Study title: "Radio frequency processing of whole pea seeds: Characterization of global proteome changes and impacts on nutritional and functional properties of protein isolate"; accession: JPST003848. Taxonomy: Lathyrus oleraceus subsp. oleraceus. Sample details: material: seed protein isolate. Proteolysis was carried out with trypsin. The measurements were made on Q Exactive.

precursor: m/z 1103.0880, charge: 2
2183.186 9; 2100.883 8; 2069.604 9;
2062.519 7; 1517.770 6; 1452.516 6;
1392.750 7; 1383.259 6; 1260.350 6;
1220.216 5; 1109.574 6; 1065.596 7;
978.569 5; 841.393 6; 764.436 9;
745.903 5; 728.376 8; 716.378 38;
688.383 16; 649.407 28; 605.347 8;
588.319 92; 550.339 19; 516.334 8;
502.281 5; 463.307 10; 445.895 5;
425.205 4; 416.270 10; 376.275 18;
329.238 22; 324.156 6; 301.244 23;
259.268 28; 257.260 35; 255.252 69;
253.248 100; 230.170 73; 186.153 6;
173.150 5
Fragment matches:
cleaved tag: 230.170
a1: 301.244
int(PPE): 324.156
b1: 329.238
y1: 376.275
b2: 416.270
int(PPET): 425.205
y2: 463.307
y3: 550.339
b4: 588.319
y4: 649.407
a5: 688.383
b5: 716.378
y5: 764.436
y7: 978.569
y8: 1065.596
y11: 1392.750
Interpretation: (+229.16)-VSGDQPPETSTIDVSSK(+229.16) 99%
PTMs: a TMT 6/10/11-plex tag on the N-terminus and a TMT 6/10/11-plex tag on K17
Chemical formula: C88[13C]8H159N21[15N]2O35
Calculated monoisotopic mass: 2204.1578 Da
Error: +1.7 ppm
Share of listed intensity explained: 52%
Bond coverage: 12 of 16
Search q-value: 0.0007
Species: Pisum sativum
Observed mass: 2204.161 Da
Stretches of unproven order: G3-D4, P7-T9, T11-I12